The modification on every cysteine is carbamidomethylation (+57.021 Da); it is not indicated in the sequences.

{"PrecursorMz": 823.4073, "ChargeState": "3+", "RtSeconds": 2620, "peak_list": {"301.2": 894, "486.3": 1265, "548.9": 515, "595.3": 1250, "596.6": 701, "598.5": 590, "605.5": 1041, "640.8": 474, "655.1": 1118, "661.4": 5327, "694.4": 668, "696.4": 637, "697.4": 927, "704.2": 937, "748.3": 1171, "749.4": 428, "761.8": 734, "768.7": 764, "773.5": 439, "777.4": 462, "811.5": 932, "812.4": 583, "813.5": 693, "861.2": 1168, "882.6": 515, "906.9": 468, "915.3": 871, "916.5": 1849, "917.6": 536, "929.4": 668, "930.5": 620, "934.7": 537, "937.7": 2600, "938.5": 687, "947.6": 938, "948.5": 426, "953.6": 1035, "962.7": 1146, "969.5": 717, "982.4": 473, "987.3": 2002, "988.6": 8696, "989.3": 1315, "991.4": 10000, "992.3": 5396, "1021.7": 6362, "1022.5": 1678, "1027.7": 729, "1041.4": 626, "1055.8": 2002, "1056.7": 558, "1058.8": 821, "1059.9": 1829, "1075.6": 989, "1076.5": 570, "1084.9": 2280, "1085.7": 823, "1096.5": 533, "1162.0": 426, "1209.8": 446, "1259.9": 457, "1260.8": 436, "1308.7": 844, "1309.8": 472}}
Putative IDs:
#1 MNIHVTDAAKQALQQAFDANPGK - 99%
PTMs: none; Chemical formula: C106H170N32O34S; Theoretical neutral mass: 2467.2278 Da; Mass error: -11.2 ppm; Matched intensity: 32%; Bond coverage: 16 of 22; Measured neutral mass: 2467.200 Da
Matched peaks: y3 at 301.2 | y5 at 486.3 | b5 at 595.3 | b11^2 at 605.5 | y13^2 at 694.4 | b6 at 696.4 | b13^2 at 697.4 | y20^3 at 704.2 | y7 at 748.3 | y7 isotope at 749.4 | b14^2 at 761.8 | b7 at 811.5 | b7 isotope at 812.4 | b16^2 at 861.2 | b8 at 882.6 | b17^2 at 934.7 | y18^2 at 937.7 | y9 at 947.6 | y9 isotope at 948.5 | b9 at 953.6 | y19^2 at 987.3 | b19^2 at 1027.7 | y20^2 at 1055.8 | y10 at 1075.6 | y10 isotope at 1076.5 | b20^2 at 1084.9 | b11 at 1209.8 | y12 at 1259.9 | y12 isotope at 1260.8

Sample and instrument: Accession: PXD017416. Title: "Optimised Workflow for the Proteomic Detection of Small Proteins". Sample organism: Bacillus subtilis subsp. subtilis str. 168. Experimental condition: strain: 168 trp+; material: cells (intracellular proteins); extract: Arg-C digest; method: LTQ Orbitrap Elite, CID. For these spectra the fragmentation method was CID. Fragment m/z values are accurate only to about 0.5.